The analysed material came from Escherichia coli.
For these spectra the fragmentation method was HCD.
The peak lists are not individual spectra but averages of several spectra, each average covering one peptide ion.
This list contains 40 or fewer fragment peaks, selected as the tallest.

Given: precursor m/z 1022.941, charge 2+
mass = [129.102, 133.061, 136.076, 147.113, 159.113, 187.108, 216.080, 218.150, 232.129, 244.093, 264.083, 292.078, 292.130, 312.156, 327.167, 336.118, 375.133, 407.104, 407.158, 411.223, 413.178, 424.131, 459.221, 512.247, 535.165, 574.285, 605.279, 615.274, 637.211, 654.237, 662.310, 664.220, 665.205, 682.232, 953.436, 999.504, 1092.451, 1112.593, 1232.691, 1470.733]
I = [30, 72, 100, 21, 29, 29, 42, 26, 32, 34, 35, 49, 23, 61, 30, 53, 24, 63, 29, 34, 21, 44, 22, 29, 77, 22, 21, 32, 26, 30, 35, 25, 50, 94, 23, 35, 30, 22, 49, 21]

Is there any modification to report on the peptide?
Yes. To be listed: carbamidomethylation on C1.

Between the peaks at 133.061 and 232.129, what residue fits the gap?
The difference is 99.068, which corresponds to valine (V), residue mass 99.068.

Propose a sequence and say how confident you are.
C[+57.0215]MDQFPVDVYQGGAGTSVN (confidence 0.99)

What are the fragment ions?
133.061  y1+
136.076  Y immonium
159.113  SV-CO internal
187.108  SV internal
232.129  y2+
244.093  DQ internal
264.083  a2+
292.078  b2+
292.130  YQ internal
312.156  PVD internal
375.133  MDQ internal
407.104  b3+
411.223  PVDV internal
459.221  y5-H2O+
535.165  b4+
574.285  PVDVY internal
654.237  a5+
662.310  y8+
664.220  b5-H2O+
665.205  b5-NH3+
682.232  b5+
953.436  y10+
1092.451  b9+

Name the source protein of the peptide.
Aspartate ammonia-lyase (aspA, P0AC38), residues 89 to 107.

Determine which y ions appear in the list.
y1, y2, y8 and y10.